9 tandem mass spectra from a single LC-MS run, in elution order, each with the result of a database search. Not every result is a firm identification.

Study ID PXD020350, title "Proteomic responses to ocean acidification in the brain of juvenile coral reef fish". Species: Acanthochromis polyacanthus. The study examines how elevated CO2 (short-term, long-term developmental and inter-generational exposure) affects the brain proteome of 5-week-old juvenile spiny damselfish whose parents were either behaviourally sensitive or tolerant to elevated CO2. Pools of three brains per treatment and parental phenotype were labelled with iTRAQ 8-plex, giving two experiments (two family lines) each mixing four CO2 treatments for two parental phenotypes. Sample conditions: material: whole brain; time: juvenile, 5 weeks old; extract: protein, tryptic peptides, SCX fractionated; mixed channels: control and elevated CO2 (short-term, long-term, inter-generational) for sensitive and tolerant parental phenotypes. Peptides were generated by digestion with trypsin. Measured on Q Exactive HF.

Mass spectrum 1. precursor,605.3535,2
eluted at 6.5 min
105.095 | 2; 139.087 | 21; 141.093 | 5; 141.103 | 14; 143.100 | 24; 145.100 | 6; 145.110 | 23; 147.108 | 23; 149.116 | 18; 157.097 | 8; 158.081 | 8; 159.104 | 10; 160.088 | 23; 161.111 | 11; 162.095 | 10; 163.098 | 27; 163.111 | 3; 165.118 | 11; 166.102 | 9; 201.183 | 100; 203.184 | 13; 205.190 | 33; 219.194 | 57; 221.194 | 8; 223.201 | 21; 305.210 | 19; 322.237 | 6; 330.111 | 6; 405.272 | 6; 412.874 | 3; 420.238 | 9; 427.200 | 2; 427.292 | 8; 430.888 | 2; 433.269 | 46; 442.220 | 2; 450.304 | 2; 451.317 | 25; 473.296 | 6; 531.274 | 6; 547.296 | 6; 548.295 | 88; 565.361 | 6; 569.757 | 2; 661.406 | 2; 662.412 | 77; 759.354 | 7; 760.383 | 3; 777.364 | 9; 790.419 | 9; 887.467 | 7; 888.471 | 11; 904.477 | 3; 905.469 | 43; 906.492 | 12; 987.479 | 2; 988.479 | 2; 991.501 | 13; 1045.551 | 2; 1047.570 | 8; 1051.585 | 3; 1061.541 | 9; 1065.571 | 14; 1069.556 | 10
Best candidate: no confident match

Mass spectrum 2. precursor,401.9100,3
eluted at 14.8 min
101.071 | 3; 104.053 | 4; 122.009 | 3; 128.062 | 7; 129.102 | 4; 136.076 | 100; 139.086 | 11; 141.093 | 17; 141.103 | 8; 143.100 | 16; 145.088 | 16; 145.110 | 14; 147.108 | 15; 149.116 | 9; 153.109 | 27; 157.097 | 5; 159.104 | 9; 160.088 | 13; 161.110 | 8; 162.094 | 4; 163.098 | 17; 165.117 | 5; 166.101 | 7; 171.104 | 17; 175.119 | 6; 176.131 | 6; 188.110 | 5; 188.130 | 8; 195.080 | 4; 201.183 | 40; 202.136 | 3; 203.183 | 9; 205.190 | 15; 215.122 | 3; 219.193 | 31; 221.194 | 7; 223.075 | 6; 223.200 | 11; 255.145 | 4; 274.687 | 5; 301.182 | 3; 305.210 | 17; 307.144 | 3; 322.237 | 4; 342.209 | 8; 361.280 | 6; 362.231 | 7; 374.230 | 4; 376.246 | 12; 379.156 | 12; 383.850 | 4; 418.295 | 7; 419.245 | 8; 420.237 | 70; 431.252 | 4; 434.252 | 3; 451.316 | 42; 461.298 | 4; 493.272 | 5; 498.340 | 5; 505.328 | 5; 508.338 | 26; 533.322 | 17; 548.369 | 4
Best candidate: unknown

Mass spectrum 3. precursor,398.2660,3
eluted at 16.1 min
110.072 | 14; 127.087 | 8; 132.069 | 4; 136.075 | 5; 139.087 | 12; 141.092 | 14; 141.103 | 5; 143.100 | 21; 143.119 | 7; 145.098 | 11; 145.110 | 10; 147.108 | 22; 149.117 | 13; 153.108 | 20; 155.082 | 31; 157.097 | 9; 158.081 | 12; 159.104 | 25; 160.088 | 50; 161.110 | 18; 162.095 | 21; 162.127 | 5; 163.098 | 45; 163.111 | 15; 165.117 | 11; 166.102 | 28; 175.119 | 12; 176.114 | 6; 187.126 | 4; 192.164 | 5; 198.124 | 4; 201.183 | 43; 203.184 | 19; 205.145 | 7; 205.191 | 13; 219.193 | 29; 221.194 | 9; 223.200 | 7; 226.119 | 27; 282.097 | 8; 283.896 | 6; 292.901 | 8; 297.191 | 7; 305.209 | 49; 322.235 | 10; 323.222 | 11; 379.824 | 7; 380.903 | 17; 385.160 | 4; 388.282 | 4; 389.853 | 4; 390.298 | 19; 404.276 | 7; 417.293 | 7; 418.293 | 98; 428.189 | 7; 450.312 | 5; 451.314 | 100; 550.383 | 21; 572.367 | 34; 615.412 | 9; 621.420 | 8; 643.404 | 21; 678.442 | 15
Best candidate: not identified

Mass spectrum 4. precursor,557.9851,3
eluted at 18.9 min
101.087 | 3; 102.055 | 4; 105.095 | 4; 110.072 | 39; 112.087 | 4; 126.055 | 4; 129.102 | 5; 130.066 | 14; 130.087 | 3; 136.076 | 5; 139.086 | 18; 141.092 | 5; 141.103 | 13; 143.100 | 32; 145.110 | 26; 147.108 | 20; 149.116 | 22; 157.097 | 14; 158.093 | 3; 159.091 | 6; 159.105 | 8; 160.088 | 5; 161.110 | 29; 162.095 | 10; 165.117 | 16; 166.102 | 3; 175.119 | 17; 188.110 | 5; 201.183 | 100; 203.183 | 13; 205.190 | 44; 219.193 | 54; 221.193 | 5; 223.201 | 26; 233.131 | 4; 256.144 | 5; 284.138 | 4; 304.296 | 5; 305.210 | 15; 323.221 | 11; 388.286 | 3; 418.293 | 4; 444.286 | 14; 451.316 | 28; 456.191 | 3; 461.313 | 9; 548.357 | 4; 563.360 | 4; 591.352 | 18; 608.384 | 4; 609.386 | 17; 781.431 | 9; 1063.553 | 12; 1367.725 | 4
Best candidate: [+304.2054]-RFPWGDGTK[+304.2054] (0.75)
Fragment assignments: 112.087 -> imm R-NH3, 159.091 -> imm W, 305.210 -> tag ion, 451.316 -> y1, 461.313 -> b1, 591.352 -> b2-NH3, 608.384 -> b2, 609.386 -> y3, 781.431 -> y5, 1063.553 -> b6

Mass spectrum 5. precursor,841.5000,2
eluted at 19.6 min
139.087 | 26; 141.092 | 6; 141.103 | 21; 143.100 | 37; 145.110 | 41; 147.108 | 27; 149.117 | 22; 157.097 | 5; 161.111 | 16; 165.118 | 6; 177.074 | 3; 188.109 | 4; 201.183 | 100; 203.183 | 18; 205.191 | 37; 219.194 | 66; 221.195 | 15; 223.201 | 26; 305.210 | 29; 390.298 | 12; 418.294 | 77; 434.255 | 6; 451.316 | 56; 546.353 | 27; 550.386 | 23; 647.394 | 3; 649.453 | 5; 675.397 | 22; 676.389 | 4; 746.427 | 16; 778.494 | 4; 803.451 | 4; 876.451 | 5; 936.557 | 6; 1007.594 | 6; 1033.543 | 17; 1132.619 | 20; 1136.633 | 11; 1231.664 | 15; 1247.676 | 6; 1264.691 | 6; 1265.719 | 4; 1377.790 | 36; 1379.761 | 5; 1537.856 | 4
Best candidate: [+304.2054]-LQETIDNLK[+304.2054] (0.55)
Fragment assignments: 305.210 -> tag ion, 390.298 -> a1, 418.294 -> b1, 451.316 -> y1, 546.353 -> b2, 647.394 -> a3, 675.397 -> b3, 1007.594 -> y6, 1136.633 -> y7, 1231.664 -> b8, 1247.676 -> y8-NH3, 1264.691 -> y8

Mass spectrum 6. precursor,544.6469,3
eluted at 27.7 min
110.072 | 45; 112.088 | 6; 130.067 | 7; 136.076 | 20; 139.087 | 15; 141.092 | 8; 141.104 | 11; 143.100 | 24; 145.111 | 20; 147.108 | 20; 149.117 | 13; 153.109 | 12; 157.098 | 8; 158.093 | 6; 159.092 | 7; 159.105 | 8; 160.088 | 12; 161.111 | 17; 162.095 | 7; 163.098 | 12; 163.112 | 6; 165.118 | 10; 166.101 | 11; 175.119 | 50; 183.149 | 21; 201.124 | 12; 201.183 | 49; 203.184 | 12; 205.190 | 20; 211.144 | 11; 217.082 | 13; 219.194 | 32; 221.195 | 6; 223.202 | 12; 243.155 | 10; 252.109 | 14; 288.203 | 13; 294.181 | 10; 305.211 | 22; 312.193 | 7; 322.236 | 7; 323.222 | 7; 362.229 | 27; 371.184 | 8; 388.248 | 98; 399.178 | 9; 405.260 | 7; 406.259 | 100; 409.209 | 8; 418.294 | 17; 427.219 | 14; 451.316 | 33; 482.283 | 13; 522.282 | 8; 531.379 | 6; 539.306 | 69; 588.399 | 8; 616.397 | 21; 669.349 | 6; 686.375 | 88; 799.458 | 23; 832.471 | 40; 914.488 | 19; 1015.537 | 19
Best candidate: not identified
Some peaks fit a peptide that may have been co-isolated: [+304.2054]-TPITDIFGGHIR (3+), giving 175.119 -> y1, 288.203 -> y2, 482.283 -> y4, 539.306 -> y5, 616.397 -> b3, 686.375 -> y6, 799.458 -> y7, 832.471 -> b5, 914.488 -> y8, 1015.537 -> y9

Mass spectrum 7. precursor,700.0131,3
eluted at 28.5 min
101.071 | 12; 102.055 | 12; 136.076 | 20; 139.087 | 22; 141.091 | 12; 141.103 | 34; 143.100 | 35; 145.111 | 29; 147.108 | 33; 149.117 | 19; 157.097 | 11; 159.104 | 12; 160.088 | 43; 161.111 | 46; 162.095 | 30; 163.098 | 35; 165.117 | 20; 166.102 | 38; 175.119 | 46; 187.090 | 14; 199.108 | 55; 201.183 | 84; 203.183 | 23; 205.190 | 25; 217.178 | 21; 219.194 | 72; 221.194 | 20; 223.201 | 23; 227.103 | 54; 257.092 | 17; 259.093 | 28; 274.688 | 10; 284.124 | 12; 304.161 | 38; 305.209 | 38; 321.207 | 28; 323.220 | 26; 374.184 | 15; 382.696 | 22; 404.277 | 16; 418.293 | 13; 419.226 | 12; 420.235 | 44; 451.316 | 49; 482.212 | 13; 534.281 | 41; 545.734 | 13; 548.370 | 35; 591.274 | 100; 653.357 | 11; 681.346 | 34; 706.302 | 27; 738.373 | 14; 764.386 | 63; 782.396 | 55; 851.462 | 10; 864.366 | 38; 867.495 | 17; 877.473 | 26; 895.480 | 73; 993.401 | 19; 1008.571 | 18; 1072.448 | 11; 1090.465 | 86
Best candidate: unknown

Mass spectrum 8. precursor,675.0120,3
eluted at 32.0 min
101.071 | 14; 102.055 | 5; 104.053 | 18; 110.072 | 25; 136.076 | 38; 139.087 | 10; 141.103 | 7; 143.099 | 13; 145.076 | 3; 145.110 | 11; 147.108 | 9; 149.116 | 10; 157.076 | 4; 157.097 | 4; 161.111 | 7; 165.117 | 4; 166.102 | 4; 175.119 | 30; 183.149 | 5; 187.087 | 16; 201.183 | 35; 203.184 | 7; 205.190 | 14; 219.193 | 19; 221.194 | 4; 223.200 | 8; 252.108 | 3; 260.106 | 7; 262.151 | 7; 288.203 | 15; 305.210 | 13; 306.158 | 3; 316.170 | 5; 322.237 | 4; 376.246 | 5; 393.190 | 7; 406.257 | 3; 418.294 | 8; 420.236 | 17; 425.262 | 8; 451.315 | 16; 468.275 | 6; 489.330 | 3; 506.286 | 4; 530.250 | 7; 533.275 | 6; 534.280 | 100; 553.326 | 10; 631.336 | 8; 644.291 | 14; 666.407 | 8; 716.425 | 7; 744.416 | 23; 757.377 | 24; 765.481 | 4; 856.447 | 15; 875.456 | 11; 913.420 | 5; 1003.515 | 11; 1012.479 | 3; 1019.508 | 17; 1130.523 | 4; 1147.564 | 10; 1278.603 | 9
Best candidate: unknown
Some peaks fit a peptide that may have been co-isolated: [+304.2054]-DNPLMQYVLNHSMR (3+), giving 175.119 -> y1, 306.158 -> y2, 393.190 -> y3, 530.250 -> y4, 534.280 -> b2, 631.336 -> b3, 644.291 -> y5, 744.416 -> b4, 757.377 -> y6, 856.447 -> y7, 875.456 -> b5, 1003.515 -> b6, 1019.508 -> y8, 1147.564 -> y9, 1278.603 -> y10

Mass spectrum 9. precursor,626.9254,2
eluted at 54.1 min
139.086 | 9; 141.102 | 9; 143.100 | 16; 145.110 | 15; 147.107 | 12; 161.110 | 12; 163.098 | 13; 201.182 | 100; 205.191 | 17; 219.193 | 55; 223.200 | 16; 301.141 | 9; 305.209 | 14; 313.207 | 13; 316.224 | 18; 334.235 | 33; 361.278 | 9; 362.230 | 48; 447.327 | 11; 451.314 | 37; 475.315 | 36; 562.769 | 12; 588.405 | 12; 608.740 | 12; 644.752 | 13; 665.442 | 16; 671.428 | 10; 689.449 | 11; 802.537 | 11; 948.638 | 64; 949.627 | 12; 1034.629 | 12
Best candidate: no peptide assigned